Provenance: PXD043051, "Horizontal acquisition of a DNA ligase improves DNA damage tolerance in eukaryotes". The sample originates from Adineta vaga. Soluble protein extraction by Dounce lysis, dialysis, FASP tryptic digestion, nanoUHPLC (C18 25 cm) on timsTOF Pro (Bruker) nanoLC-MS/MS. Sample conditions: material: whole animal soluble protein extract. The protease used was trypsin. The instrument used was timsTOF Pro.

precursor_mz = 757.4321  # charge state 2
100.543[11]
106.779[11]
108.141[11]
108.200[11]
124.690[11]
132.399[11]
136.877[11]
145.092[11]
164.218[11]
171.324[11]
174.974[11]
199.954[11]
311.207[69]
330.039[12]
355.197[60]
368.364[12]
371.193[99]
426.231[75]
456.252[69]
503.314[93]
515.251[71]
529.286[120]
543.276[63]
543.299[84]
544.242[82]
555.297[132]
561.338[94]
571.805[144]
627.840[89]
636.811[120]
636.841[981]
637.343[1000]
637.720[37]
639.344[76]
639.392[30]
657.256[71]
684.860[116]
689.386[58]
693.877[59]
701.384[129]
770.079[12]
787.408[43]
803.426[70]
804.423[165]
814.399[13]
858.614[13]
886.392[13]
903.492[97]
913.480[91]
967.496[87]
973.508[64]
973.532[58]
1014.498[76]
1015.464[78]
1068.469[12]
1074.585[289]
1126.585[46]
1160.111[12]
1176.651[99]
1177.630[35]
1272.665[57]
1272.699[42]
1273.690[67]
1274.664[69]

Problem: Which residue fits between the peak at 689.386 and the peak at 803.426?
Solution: The separation is 114.040, consistent with asparagine (N) at residue mass 114.043.

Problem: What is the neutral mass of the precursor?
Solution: 1512.850 Da, obtained as 2 × (m/z − 1.00728).

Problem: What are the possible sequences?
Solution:
1) LKPTTAVNEGDKLK	98%

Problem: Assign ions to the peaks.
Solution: 371.193: int(PTTA), 503.314: y4, 529.286: y10-NH3(2+), 627.840: b12(2+), 636.841: y12(2+), 637.343: y12(2+) isotope, 689.386: y6, 803.426: y7, 973.532: y9, 1074.585: y10, 1126.585: b11, 1272.665: y12

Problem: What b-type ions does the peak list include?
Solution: b11 and b12.

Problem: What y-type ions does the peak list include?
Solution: y4, y6, y7, y9, y10 and y12.

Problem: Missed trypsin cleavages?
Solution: Number missed: 1, directly after K12.